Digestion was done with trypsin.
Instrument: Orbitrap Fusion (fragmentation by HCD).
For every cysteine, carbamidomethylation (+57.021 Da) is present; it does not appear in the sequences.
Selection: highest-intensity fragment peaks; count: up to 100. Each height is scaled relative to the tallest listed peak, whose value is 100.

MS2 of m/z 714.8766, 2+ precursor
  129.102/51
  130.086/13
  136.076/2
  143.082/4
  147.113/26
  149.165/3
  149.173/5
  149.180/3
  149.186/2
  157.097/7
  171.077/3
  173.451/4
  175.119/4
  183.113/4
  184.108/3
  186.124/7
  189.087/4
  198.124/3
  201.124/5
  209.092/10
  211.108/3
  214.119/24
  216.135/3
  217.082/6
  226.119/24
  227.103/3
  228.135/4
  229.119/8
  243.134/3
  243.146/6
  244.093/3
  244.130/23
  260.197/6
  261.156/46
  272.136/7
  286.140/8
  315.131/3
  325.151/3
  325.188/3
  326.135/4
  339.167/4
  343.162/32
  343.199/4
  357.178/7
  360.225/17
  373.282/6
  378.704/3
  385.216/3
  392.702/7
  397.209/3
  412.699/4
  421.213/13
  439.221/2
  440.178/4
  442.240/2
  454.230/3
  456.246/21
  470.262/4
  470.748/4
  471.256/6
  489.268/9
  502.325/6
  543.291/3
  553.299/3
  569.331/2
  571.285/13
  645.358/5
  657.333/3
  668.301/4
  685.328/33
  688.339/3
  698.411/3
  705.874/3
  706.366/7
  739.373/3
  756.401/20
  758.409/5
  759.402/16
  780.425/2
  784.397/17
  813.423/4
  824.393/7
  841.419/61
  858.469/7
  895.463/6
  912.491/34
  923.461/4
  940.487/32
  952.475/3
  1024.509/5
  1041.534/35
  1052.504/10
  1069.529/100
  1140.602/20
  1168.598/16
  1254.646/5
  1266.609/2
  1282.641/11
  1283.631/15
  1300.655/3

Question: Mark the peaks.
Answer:
- y1, 147.113
- y2, 261.156
- y3, 360.225
- y4, 489.268
- y6, 645.358
- y8, 858.469
- b2, 272.136
- b3, 385.216
- b4, 442.240
- b5, 571.285
- b6, 685.328
- b7, 784.397
- b7(2+), 392.702
- b8, 841.419
- b8(2+), 421.213
- b9, 940.487
- b9(2+), 470.748
- b10, 1069.529
- b11, 1168.598
- b12, 1282.641
- y1-H2O, 129.102
- y1-NH3, 130.086
- y2-H2O, 243.146
- y2-NH3, 244.130
- y3-NH3, 343.199
- y4-H2O, 471.256
- y11-NH3, 1140.602
- y12-H2O, 1254.646
- b6-NH3, 668.301
- b8-NH3, 824.393
- b8-NH3(2+), 412.699
- b9-NH3, 923.461
- b10-NH3, 1052.504
- a5, 543.291
- a6, 657.333
- a7, 756.401
- a8, 813.423
- a9, 912.491
- a10, 1041.534
- precursor-H2O(2+), 705.874
- precursor-NH3(2+), 706.366
- internal VG, 157.097
- internal NV-CO, 186.124
- internal DL-CO, 201.124
- internal NV, 214.119
- internal DL, 229.119
- internal EN, 244.093
- internal DLG, 286.140
- internal ENV-H2O, 325.151
- internal ENV, 343.162

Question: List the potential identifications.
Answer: RDLGENVGVEVNK
Estimated probability: 99%
Not ruled out: none